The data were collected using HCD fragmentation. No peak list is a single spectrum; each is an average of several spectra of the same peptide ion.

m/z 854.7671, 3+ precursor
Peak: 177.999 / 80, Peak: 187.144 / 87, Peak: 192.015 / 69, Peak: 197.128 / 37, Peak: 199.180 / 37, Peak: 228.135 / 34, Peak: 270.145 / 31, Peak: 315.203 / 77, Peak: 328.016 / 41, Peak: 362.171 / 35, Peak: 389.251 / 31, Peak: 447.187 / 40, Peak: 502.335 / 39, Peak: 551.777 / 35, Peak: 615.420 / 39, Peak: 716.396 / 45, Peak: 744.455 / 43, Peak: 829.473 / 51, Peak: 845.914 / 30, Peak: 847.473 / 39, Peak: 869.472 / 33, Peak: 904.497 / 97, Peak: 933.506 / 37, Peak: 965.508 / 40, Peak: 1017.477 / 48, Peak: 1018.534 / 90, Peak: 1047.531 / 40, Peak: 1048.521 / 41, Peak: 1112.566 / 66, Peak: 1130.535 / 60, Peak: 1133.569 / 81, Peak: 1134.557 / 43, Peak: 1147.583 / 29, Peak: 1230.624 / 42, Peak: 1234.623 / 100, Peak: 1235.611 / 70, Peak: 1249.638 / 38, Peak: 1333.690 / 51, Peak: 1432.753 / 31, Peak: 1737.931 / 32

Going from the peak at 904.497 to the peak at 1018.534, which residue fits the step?
The peaks are 114.037 apart, matching asparagine (N) with residue mass 114.043.

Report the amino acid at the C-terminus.
R = arginine.

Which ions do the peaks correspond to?
b3-H2O (270.15), y3 (389.25), y4 (502.34), y5 (615.42), y6 (744.46), y7-H2O (829.47), y7 (847.47), y8 (904.50), b9 (1017.48), y9 (1018.53), b10-H2O (1112.57), b10 (1130.54), y10 (1133.57), y10 isotope (1134.56), y11 (1234.62), y11 isotope (1235.61), y12 (1333.69), y13 (1432.75)

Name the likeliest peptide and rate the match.
SLSAQYEHTIVVTDNGCEILTLR - 0.99